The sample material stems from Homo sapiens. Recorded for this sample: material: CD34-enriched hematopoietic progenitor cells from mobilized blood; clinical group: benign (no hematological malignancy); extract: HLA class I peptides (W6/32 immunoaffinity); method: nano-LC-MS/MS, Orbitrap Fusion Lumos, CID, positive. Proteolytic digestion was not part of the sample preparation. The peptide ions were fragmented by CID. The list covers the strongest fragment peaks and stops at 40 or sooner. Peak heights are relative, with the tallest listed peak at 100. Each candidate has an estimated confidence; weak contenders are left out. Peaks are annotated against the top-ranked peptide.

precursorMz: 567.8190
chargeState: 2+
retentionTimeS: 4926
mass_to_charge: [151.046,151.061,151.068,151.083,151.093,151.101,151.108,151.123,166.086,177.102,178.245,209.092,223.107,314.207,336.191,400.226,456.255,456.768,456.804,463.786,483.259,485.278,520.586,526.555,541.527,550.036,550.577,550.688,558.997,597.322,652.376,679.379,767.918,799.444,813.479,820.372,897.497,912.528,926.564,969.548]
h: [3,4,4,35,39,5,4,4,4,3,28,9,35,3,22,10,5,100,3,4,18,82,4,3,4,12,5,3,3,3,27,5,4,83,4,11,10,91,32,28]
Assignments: 166.086 is y1, 223.107 is y2, 336.191 is y3, 483.259 is y4, 679.379 is y6, 456.255 is b4, 652.376 is b6, 799.444 is b7, 400.226 is b7^2, 912.528 is b8, 456.768 is b8^2, 969.548 is b9, 485.278 is b9^2
Likeliest peptide: RLADPVFIGF (secure)
PTMs: none
Molecular formula: C55H83N13O13
Theoretical neutral mass: 1133.6233 Da
Mass error: +0.1 ppm
Bond coverage: 5 of 9
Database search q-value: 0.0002
Precursor neutral mass: 1133.623 Da
Residues whose order the peaks leave open: R1-D4, P5-V6